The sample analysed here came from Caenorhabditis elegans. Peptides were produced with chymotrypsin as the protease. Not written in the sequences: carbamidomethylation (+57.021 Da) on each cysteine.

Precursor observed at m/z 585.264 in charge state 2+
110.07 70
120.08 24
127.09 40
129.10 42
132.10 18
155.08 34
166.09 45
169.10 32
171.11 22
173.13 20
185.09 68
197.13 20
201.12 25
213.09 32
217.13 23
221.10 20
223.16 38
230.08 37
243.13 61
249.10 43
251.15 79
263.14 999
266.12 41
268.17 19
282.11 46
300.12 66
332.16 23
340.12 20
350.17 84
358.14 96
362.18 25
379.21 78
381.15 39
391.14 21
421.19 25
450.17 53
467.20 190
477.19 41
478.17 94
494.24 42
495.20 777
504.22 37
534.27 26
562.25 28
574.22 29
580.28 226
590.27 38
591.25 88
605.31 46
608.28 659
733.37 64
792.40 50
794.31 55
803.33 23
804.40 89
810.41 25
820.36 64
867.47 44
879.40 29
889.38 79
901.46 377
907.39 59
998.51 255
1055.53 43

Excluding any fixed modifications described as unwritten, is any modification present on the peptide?
No, there is none to report.

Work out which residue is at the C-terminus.
Phenylalanine, F.

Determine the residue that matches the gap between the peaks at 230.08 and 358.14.
Difference 128.06, in line with glutamine (Q) (residue mass 128.06).

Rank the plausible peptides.
#1 NDQHIPDSPF: 99%

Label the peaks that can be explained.
Imm-H 110.07, Imm-F 120.08, y1 166.09, int. SP 185.09, int. PD 213.09, int. HI-CO 223.16, b2 230.08, int. HI 251.15, y2 263.14, int. QH 266.12, int. PDS-H2O 282.11, int. PDS 300.12, y3-H2O 332.16, b3-H2O 340.12, y3 350.17, b3 358.14, int. QHI 379.21, int. DQH 381.15, a4 467.20, b4-H2O 477.19, b4-NH3 478.17, int. DQHI 494.24, b4 495.20, y5 562.25, a5 580.28, b5-H2O 590.27, b5-NH3 591.25, b5 608.28, b7-NH3 803.33, b7 820.36, a8 879.40, b8-H2O 889.38, b8 907.39

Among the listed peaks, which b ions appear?
b2, b3, b4, b5, b7 and b8.

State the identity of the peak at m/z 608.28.
mz=608.28; ion=b5; description=the first 5 residues (NDQHI), charge 1+

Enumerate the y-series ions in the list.
y1, y2, y3 and y5.

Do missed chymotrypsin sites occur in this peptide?
No, none.